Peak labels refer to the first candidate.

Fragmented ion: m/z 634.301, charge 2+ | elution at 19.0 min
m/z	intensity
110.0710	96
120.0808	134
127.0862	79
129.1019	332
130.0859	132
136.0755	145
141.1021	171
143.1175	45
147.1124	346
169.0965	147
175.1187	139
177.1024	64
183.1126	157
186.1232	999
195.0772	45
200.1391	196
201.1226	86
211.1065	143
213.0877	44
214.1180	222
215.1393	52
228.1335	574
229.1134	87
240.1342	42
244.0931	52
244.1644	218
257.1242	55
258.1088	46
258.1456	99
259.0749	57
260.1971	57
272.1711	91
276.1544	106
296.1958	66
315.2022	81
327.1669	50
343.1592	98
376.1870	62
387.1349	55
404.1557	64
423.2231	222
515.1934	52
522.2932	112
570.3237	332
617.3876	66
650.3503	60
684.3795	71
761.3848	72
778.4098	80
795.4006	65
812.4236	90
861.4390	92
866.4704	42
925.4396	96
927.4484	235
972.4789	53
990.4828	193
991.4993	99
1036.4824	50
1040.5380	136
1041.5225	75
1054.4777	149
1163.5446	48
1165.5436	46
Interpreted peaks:
| m/z | ion |
|---|---|
| 147.1124 | y1 +K |
| 276.1544 | y2 +E |
| 423.2231 | y3 +F |
| 522.2932 | y4 +V |
| 650.3503 | y5 +Q |
| 778.4098 | y6 +Q |
| 925.4396 | y7 +M(+15.99) |
| 1054.4777 | y8 +E |
| 214.1180 | b2 +NV |
| 343.1592 | b3 +E |
| 129.1019 | y1-H2O |
| 130.0859 | y1-NH3 |
| 258.1456 | y2-H2O |
| 761.3848 | y6-NH3 |
| 861.4390 | y7-CH4SO |
| 990.4828 | y8-CH4SO |
| 1036.4824 | y8-H2O |
| 186.1232 | a2 |
| 376.1870 | internal VFE |
| 404.1557 | internal M(+15.99)QQ |
| 120.0808 | imm(F) |
Leading candidate: NVEM(+15.99)QQVFEK
Confidence: 0.99
Mods: oxidation on M4
Elemental formula: C54H86N14O19S
Explained intensity: 45%
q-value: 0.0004
Measured neutral mass: 1266.587 Da
Probable co-eluting peptide: LNIDQNPGTAPK, 2+, precursor 634.34. Ions: b2 228.1335, y2 244.1644, y3 315.2022, y6 570.3237, b7 795.4006, y8 812.4236, y9 927.4484, y10 1040.5380

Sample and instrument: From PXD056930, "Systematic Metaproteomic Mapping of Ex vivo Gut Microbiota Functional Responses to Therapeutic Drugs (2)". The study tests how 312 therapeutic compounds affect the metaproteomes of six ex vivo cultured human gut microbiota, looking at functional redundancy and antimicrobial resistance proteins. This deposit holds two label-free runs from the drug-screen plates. Sample conditions: organism: human gut metagenome; material: feces (ex vivo cultured gut microbiota). The sample was digested using trypsin. Spectra were recorded on Orbitrap Exploris 480 using HCD fragmentation.